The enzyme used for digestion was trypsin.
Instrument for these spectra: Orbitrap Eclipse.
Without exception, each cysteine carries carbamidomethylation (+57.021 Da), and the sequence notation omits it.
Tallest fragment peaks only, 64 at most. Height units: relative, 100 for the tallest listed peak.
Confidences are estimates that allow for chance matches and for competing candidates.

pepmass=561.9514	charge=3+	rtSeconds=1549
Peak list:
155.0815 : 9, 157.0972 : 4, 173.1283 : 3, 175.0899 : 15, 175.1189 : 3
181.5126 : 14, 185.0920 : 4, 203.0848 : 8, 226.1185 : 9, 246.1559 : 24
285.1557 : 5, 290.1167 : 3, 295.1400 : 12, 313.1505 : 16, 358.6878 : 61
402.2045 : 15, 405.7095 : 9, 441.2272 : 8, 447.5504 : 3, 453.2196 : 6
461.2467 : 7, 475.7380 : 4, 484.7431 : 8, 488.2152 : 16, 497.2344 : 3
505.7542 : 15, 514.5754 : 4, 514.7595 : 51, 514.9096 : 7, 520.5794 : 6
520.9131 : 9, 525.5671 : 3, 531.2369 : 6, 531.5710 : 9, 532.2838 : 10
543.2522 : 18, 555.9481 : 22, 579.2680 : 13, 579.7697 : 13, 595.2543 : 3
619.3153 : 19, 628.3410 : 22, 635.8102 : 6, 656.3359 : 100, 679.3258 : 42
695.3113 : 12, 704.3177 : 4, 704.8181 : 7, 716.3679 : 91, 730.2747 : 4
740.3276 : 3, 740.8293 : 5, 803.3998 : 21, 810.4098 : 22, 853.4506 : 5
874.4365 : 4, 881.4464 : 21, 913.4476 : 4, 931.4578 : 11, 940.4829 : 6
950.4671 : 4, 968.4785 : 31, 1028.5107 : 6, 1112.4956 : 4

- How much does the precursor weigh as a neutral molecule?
  Taking the proton mass 1.00728 off the m/z and then multiplying by 3 gives 1682.832 Da.

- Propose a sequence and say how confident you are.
  REEAGLPGASPSATNAR [very high]

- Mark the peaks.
  internal PG 155.08 | internal SP-CO 157.10 | y1 175.12 | internal SP 185.09 | internal PGA 226.12 | y2 246.16 | internal PGAS 313.15 | y7(2+) 358.69 | y8(2+) 402.20 | b8(2+) 405.71 | b9(2+) 441.23 | y4 461.25 | b10-H2O(2+) 475.74 | b10(2+) 484.74 | internal PGASPS 497.23 | y11-H2O(2+) 505.75 | y11(2+) 514.76 | y5 532.28 | b5 543.25 | precursor-H2O(3+) 555.95 | y6 619.32 | a6 628.34 | b6 656.34 | y7 716.37 | y8 803.40 | b8 810.41 | a9 853.45 | y9 874.44 | b9 881.45 | y10-H2O 913.45 | y10 931.46 | a10 940.48 | b10-H2O 950.47 | b10 968.48 | y11 1028.51

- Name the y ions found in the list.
  y1, y2, y4, y5, y6, y7, y8, y9, y10 and y11.